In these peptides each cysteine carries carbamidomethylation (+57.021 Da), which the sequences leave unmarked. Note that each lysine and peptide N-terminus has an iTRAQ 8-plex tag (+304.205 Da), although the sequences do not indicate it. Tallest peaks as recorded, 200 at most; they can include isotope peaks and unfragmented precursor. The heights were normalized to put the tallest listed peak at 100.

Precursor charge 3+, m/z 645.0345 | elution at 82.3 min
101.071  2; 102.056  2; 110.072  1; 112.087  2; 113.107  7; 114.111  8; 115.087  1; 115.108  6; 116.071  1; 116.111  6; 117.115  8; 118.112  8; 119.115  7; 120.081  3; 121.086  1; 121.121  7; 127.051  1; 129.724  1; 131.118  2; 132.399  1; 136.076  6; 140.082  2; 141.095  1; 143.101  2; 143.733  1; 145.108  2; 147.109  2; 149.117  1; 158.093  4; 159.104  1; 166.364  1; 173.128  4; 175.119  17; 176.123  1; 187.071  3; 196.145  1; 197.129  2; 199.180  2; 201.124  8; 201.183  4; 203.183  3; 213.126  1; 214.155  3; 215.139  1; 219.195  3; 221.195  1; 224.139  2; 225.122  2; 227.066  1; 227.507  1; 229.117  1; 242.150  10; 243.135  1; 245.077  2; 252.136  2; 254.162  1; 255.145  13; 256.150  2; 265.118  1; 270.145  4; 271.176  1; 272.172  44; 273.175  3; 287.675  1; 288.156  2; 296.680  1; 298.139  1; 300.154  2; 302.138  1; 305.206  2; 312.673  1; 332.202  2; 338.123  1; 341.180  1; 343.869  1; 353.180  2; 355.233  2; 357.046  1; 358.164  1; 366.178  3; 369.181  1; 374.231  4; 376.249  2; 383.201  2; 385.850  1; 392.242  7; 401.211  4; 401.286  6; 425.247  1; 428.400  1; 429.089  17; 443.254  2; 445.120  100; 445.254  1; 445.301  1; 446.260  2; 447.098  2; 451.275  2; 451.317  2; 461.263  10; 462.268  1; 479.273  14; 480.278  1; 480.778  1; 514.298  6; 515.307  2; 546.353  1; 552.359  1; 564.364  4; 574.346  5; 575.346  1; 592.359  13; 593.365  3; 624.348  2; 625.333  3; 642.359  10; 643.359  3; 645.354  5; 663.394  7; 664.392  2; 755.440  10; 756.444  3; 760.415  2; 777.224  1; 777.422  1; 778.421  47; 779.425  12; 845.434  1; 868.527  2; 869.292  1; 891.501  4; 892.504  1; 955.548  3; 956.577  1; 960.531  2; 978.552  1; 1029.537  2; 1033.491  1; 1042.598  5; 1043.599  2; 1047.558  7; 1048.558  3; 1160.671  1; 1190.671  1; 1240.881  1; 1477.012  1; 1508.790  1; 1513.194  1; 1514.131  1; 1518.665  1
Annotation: {"175.119": "y1", "272.172": "y2", "401.211": "y3", "514.298": "y4", "642.359": "y5", "755.440": "y6", "868.527": "y7", "955.548": "y8", "1042.598": "y9", "392.242": "b1", "479.273": "b2", "592.359": "b3", "663.394": "b4", "778.421": "b5", "891.501": "b6", "978.552": "b7", "158.093": "y1-NH3", "254.162": "y2-H2O", "255.145": "y2-NH3", "383.201": "y3-H2O", "624.348": "y5-H2O", "625.333": "y5-NH3", "312.673": "y5-H2O^2", "461.263": "b2-H2O", "574.346": "b3-H2O", "760.415": "b5-H2O", "960.531": "b7-H2O", "1047.558": "b8-H2O", "1160.671": "b9-H2O", "451.275": "a2", "564.364": "a3", "173.128": "internal SL-CO", "187.071": "internal AD", "201.124": "internal SL", "214.155": "internal LQ-CO", "215.139": "internal IE-CO", "225.122": "internal IE-H2O", "229.117": "internal DI", "242.150": "internal LQ", "243.135": "internal IE", "270.145": "internal ISS-H2O", "288.156": "internal ISS", "300.154": "internal LAD", "355.233": "internal LLQ", "101.071": "imm. Q", "102.056": "imm. E", "112.087": "imm. R-NH3", "113.107": "reporter ion", "114.111": "reporter ion", "115.108": "reporter ion", "116.111": "reporter ion", "117.115": "reporter ion", "118.112": "reporter ion", "119.115": "reporter ion", "121.121": "reporter ion", "176.123": "y1+i", "256.150": "y2-NH3+i", "273.175": "y2+i", "462.268": "b2-H2O+i", "480.278": "b2+i", "515.307": "y4+i", "575.346": "b3-H2O+i", "593.365": "b3+i", "643.359": "y5+i", "664.392": "b4+i", "756.444": "y6+i", "779.425": "b5+i", "892.504": "b6+i", "1043.599": "y9+i", "1048.558": "b8-H2O+i"}
Best hit: SSLADISSLLQIEPR (confidence 99%)
Modified residues: only the fixed ones
Molecular formula: C77[13C]7H145N22[15N]O28
Monoisotopic mass: 1932.0835 Da
Mass error: -0.9 ppm
Bonds covered: 14 of 14
From protein: Mitochondrial import receptor subunit TOM34 (Tomm34, Q3KRD5)
Protein positions: 279-293
Neutral mass: 1932.082 Da

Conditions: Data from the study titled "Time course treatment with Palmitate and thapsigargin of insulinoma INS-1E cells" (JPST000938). Sample: Rattus rattus. Proteins were proteolysed with trypsin. Instrument and fragmentation method: LTQ Orbitrap Velos, HCD.